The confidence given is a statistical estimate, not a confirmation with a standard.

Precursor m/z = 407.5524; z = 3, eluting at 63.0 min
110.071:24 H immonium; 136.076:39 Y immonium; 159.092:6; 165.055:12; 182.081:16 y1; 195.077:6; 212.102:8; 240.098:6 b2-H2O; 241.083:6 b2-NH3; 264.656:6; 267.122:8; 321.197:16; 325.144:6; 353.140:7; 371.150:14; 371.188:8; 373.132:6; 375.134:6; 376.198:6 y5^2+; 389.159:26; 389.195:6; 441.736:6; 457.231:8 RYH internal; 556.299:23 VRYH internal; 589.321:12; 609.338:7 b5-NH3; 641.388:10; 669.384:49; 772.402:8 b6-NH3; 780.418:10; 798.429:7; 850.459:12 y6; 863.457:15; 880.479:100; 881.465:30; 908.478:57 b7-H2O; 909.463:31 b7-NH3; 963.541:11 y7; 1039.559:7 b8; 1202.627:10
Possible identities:
#1 QELVRYHIY [0.99]
Elemental formula: C57H85N15O15
Calculated mass: 1219.6350 Da
Matched intensity: 40%
Bonds covered: 4 of 8
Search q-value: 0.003
Protein: Stabilin-1 (STAB1, Q9NY15)

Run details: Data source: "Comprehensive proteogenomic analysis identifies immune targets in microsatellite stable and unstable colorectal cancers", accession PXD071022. The material is from Homo sapiens. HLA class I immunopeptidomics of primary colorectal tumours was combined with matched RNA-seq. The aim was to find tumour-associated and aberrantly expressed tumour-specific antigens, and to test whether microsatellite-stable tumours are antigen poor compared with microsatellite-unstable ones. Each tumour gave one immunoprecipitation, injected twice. Sample details: material: primary tumor tissue (rectum); clinical group: rectum adenocarcinoma; extract: HLA class I peptides (W6/32 immunoprecipitation). The peptides were analyzed without enzymatic digestion. Acquisition was done on Orbitrap Ascend.